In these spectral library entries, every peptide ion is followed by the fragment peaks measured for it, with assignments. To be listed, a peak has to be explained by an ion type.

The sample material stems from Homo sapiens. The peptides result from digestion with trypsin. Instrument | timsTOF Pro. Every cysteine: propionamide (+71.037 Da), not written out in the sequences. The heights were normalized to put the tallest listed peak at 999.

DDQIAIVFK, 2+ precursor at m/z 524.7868
#1 294.184 / 484 [y2]
#2 298.212 / 204 [int(IAI)]
#3 376.220 / 775 [y3-NH3]
#4 393.250 / 618 [y3]
#5 472.211 / 115 [b4]
#6 489.307 / 583 [y4-NH3]
#7 506.335 / 268 [y4]
#8 560.341 / 789 [y5-NH3]
#9 577.370 / 999 [y5]
#10 656.328 / 110 [b6]
#11 690.455 / 627 [y6]
#12 738.369 / 109 [b7-NH3]
#13 801.485 / 367 [y7-NH3]
#14 818.519 / 109 [y7]
Est. probability: 99%

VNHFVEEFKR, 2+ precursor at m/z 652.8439
#1 277.120 / 51 [int(EF)]
#2 334.154 / 113 [b3-NH3]
#3 351.176 / 278 [b3]
#4 376.189 / 79 [int(FVE)]
#5 450.285 / 66 [y3]
#6 480.228 / 48 [b4-H2O]
#7 498.248 / 182 [b4]
#8 537.281 / 73 [y8-H2O²⁺]
#9 546.286 / 939 [y8²⁺]
#10 579.326 / 163 [y4]
#11 594.799 / 244 [y9-NH3²⁺]
#12 597.316 / 73 [b5]
#13 603.307 / 498 [y9²⁺]
#14 644.330 / 398 [parent-NH3²⁺]
#15 708.366 / 479 [y5]
#16 807.438 / 985 [y6]
#17 937.473 / 40 [y7-NH3]
#18 954.500 / 999 [y7]
#19 1091.557 / 130 [y8]
Est. probability: 99%

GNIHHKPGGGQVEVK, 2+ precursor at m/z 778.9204
#1 267.145 / 35 [b3-H2O]
#2 285.156 / 67 [b3]
#3 357.207 / 38 [y3-H2O]
#4 394.222 / 141 [a4]
#5 422.216 / 229 [b4]
#6 478.249 / 35 [b10²⁺]
#7 496.253 / 48 [int(PGGGQV)]
#8 531.280 / 226 [a5]
#9 542.273 / 34 [b11²⁺]
#10 542.778 / 45 [b11²⁺ isotope]
#11 559.275 / 329 [b5]
#12 568.318 / 142 [y11²⁺]
#13 591.813 / 150 [b12²⁺]
#14 636.844 / 398 [y12²⁺]
#15 647.821 / 53 [b13-NH3²⁺]
#16 656.334 / 464 [b13²⁺]
#17 687.372 / 677 [b6]
#18 705.866 / 347 [b14²⁺]
#19 769.912 / 192 [parent-H2O²⁺]
#20 773.409 / 35 [y8]
#21 870.467 / 999 [y9]
#22 898.454 / 40 [b9]
#23 998.560 / 201 [y10]
#24 1135.617 / 233 [y11]
Est. probability: 99%

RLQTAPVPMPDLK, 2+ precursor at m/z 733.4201
#1 260.202 / 130 [y2]
#2 375.222 / 96 [y3]
#3 391.210 / 153 [y7-H2O²⁺]
#4 432.264 / 120 [b8²⁺]
#5 441.180 / 111 [int(PMPD)]
#6 454.268 / 69 [y4-H2O]
#7 472.278 / 665 [y4]
#8 481.286 / 115 [b4-H2O]
#9 554.265 / 87 [int(PMPDL)]
#10 570.334 / 107 [b5]
#11 667.393 / 76 [b6]
#12 700.374 / 679 [y6]
#13 724.895 / 157 [parent-NH3²⁺]
#14 749.426 / 166 [b7-NH3]
#15 766.456 / 999 [b7]
#16 994.539 / 248 [b9]
#17 1206.623 / 206 [b11]
Est. probability: 99%

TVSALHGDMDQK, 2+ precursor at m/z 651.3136
#1 275.174 / 75 [y2]
#2 310.115 / 94 [int(HGD)]
#3 322.186 / 81 [int(ALH)]
#4 341.184 / 208 [b4-H2O]
#5 390.196 / 114 [y3]
#6 472.281 / 93 [b5]
#7 521.239 / 162 [y4]
#8 551.251 / 368 [y10²⁺]
#9 600.789 / 188 [y11²⁺]
#10 609.340 / 275 [b6]
#11 636.262 / 97 [y5]
#12 642.799 / 77 [parent-NH3²⁺]
#13 693.286 / 762 [y6]
#14 781.389 / 180 [b8]
#15 830.343 / 999 [y7]
#16 943.432 / 445 [y8]
#17 1014.470 / 133 [y9]
#18 1027.451 / 429 [b10]
#19 1084.475 / 100 [y10-NH3]
#20 1101.498 / 420 [y10]
Est. probability: 99%